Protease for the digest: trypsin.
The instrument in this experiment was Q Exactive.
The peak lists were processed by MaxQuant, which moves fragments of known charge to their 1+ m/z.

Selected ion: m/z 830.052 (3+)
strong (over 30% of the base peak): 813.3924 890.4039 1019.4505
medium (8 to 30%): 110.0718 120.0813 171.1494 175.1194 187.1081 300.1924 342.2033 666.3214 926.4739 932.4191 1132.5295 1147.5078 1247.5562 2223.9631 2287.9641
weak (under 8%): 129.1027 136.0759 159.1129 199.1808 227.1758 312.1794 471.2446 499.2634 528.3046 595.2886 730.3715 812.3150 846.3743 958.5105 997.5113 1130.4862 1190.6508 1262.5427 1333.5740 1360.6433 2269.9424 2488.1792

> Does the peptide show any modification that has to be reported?
Modifications to report: none.

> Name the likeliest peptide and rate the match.
HGSALEAFLASAADQSSDEAAFHR - 99%

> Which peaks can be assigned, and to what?
y1 175.1194; y2 312.1794; y6 730.3715; y8 932.4191; y9 1019.4505; y10 1147.5078; y11 1262.5427; y12 1333.5740; b6 595.2886; b7 666.3214; b8 813.3924; b9 926.4739; b10 997.5113; b10^2+ 499.2634; y10-NH3 1130.4862; immonium H 110.0718; immonium F 120.0813

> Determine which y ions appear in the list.
y1, y2, y6, y8, y9, y10, y11 and y12.

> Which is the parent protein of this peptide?
Phosphodiesterase (Tb09.160.3590, Q38F46), residues 788 to 811.

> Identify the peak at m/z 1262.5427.
That peak, m/z 1262.5427, is y11: the last 11 residues (DQSSDEAAFHR), charge 1+.

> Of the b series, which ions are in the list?
b6, b7, b8, b9 and b10.